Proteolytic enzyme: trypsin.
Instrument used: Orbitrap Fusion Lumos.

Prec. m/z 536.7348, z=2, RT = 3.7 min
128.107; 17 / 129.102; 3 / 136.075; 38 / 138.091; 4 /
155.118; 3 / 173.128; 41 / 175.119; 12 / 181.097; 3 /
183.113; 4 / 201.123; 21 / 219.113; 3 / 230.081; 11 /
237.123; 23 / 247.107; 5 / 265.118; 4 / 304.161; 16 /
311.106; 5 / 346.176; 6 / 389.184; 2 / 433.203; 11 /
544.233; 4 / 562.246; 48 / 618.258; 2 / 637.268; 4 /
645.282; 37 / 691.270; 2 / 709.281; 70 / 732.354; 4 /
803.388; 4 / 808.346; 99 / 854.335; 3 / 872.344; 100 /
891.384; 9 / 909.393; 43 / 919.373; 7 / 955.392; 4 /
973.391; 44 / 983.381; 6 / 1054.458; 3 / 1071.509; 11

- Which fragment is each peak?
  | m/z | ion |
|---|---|
| 175.119 | y1 |
| 304.161 | y2 |
| 433.203 | y3 |
| 562.246 | y4 |
| 709.281 | y5 |
| 872.344 | y6 |
| 973.391 | y7 |
| 201.123 | b2 |
| 544.233 | y4-H2O |
| 645.282 | y5-CH4SO |
| 691.270 | y5-H2O |
| 808.346 | y6-CH4SO |
| 854.335 | y6-H2O |
| 909.393 | y7-CH4SO |
| 183.113 | b2-H2O |
| 346.176 | b3-H2O |
| 173.128 | a2 |
| 237.123 | internal-TY-CO |
| 247.107 | internal-TY-H2O |
| 265.118 | internal-TY |
| 311.106 | internal-YM(ox) |
| 136.075 | immonium Y |

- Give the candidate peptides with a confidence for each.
  VTYM(ox)EEER
Confidence: 99%

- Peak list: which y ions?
  y1, y2, y3, y4, y5, y6 and y7.

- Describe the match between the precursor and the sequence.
  The m/z calculates to 536.7344, so the error is +0.7 ppm.

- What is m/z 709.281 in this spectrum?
  For m/z 709.281, the assignment is y5: the last 5 residues (MEEER), charge 1+.

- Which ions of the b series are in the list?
  b2.